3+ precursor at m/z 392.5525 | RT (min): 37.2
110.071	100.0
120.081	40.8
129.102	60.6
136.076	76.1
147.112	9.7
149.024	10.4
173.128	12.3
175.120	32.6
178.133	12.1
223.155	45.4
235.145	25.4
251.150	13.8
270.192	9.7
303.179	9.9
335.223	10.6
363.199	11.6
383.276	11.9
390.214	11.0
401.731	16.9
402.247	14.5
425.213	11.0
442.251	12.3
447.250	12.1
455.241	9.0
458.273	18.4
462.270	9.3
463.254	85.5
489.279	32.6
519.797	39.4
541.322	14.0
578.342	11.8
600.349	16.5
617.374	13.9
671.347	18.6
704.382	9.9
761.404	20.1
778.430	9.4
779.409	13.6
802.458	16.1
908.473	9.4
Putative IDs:
  HIFGYVRQR: 99%
PTMs: none | Monoisotopic mass: 1174.6360 Da | Mass error: -0.2 ppm | Explained intensity: 57% | Cleavages seen: 6 of 8 | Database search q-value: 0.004 | Precursor neutral mass: 1174.636 Da | Order taken from the database: Y5-R7
Peak labels:
y1	175.120
y2	303.179
y6	778.430
y7²⁺	463.254
y8²⁺	519.797
b2	251.150
b4	455.241
y3-NH3	442.251
y4-NH3	541.322
y5-NH3	704.382
y6-NH3	761.404
y7-NH3	908.473
a2	223.155
imm H	110.071
imm F	120.081
imm Y	136.076

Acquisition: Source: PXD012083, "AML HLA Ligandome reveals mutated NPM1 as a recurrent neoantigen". The material is from Homo sapiens. The sample: clinical group: acute myeloid leukemia; extract: HLA-bound peptides (immunoprecipitation). Enzyme field: none; sample not digested. Fragmented using HCD.